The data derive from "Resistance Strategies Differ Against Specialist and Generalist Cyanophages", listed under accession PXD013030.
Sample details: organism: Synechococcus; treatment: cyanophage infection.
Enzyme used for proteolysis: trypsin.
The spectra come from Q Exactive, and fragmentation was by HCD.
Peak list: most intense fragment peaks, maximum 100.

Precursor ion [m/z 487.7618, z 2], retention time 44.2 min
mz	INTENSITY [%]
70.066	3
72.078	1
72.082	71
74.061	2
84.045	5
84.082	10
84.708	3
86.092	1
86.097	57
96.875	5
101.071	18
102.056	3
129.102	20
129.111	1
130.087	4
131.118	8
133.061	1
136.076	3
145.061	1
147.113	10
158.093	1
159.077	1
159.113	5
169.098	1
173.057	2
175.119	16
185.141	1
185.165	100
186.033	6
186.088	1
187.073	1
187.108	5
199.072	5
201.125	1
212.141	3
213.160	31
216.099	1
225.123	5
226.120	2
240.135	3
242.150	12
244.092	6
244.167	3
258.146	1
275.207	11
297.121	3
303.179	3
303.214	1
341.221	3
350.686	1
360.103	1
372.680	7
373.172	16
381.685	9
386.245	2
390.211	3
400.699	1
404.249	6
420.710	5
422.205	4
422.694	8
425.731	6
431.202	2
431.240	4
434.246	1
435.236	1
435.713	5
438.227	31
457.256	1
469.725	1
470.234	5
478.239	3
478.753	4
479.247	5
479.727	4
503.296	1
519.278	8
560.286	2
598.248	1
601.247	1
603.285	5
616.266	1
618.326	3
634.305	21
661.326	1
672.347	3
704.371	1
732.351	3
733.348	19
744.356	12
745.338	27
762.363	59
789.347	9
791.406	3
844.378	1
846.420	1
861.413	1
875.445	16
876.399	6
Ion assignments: 147.113 (y1); 275.207 (y2); 404.249 (y3); 519.278 (y4); 634.305 (y5); 762.363 (y6); 381.685 (y6²⁺); 875.445 (y7); 438.227 (y7²⁺); 213.160 (b2); 341.221 (b3); 129.102 (y1-H2O); 130.087 (y1-NH3); 744.356 (y6-H2O); 745.338 (y6-NH3); 372.680 (y6-H2O²⁺); 373.172 (y6-NH3²⁺); 185.165 (a2); 478.753 (precursor-H2O²⁺); 479.247 (precursor-NH3²⁺); 216.099 (QD-CO internal); 240.135 (EK-H2O internal); 242.150 (LQ internal); 244.092 (QD internal); 258.146 (EK internal); 360.103 (DDE internal); 72.082 (Imm-V); 84.045 (Imm-E-H2O); 84.082 (Imm-K-NH3); 86.097 (Imm-L/I); 101.071 (Imm-Q); 102.056 (Imm-E)
Candidates:
1. VLQDDEKK | 0.99
Modifications: none; Bond coverage: 7 of 7; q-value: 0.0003; Order not fixed by the main ion series: none